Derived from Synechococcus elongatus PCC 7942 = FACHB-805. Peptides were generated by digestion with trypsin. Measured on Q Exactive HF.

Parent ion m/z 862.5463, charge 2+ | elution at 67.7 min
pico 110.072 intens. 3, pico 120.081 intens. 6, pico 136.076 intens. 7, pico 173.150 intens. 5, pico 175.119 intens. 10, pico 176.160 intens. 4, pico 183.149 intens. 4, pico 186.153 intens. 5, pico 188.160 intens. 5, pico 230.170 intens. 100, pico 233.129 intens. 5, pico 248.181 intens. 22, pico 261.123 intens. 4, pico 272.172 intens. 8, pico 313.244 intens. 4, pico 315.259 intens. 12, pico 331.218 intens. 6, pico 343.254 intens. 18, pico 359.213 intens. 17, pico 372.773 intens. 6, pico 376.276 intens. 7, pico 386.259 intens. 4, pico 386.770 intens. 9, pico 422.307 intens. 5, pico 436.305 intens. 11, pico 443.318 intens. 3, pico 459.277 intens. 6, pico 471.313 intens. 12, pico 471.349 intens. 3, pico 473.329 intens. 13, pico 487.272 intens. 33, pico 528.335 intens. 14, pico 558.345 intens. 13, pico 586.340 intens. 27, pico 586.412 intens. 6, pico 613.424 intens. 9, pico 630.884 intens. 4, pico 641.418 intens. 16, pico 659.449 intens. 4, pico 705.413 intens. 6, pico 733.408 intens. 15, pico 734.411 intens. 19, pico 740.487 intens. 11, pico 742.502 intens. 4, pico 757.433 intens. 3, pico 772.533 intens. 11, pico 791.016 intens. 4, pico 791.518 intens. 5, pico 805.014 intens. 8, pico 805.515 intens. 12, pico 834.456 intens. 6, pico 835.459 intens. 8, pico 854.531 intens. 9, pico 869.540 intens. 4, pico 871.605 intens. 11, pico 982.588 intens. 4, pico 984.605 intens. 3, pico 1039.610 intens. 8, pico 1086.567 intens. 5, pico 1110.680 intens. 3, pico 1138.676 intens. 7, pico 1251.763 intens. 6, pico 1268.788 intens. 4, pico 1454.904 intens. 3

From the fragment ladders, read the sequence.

The uncharged mass of the precursor at m/z 862.5463 (2+) is 1723.078 Da.

y ladder (C-terminus first), start = water + proton (19.018):
y2 473.329: +454.311 = a gap that may be K(+229.16) + P (this step gives no order)
y3 586.412: +113.083 = L/I
y(n) 742.502: +156.090 = a gap that may be R, or G + V (this step gives no order)
y(n) 984.605: +242.103 = a gap that may be N + Q (this step gives no order)
Gap from the last y ion to MH+: 739.48 = a gap, left open

b ladder (N-terminus first), start = proton (1.007):
b1 343.254: +342.247 = L/I with the terminal +229.16
b2 471.313: +128.059 = Q
b3 528.335: +57.022 = G
b4 641.418: +113.083 = L/I
b5 740.487: +99.069 = V
b6 854.531: +114.044 = N
b7 982.588: +128.057 = Q
b8 1039.610: +57.022 = G
b9 1138.676: +99.066 = V
b10 1251.763: +113.087 = L/I
Step from the final b ion to the whole peptide (MH+ - H2O): 454.31 = a gap that may be K(+229.16) + P (this step gives no order)

Together the steps give [+229.1629]-LQGLVNQGVL(454.311 Da), with each open stretch written as its mass. I and L are not distinguished.

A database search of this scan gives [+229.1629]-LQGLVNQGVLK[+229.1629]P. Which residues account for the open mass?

454.311 = K[+229.1629]P (calculated 454.311)
Calculated mass 1723.076 Da; observed 1723.078 Da.

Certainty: 0.99
What each peak is: 230.170 -> cleaved tag, 315.259 -> a1+, 343.254 -> b1+, 443.318 -> a2+, 471.313 -> b2+, 473.329 -> y2+, 528.335 -> b3+, 586.412 -> y3+, 613.424 -> a4+, 641.418 -> b4+, 740.487 -> b5+, 742.502 -> y5+, 805.014 -> b11++, 805.515 -> b11++ isotope, 854.531 -> b6+, 982.588 -> b7+, 984.605 -> y7+, 1039.610 -> b8+, 1110.680 -> a9+, 1138.676 -> b9+, 1251.763 -> b10+